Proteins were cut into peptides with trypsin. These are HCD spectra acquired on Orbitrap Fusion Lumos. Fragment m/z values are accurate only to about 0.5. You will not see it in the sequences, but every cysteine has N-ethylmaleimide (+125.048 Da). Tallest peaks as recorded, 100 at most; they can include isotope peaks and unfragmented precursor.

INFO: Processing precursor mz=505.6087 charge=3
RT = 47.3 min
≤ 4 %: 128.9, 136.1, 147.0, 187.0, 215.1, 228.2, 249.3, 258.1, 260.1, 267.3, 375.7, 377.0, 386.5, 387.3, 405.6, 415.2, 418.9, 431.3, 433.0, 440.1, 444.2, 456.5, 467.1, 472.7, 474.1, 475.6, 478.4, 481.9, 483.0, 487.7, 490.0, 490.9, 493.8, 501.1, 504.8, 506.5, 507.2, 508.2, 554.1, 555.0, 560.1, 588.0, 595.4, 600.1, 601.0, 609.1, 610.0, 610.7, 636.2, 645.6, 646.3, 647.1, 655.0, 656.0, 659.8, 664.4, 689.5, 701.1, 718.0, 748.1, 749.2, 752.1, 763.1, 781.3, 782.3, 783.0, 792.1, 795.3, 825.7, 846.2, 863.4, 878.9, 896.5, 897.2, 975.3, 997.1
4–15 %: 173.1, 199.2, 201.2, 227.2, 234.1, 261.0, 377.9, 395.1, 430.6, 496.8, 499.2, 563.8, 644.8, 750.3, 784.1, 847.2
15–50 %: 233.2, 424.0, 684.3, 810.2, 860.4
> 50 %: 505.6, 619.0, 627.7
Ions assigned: 136.1 imm. Y; 233.2 a2+; 261.0 b2+; 430.6 y7++; 563.8 y9++; 619.0 y10-H2O++; 627.7 y10++; 684.3 y11++; 860.4 y7+
Peptide candidates:
1. FIQEHPYVNVLR, 0.99
Elemental formula: C71H107N19O18; Calculated mass: 1513.8041 Da; Precursor error: +0.1 ppm; Residues the ladder does not order: E4-H5, P6-R12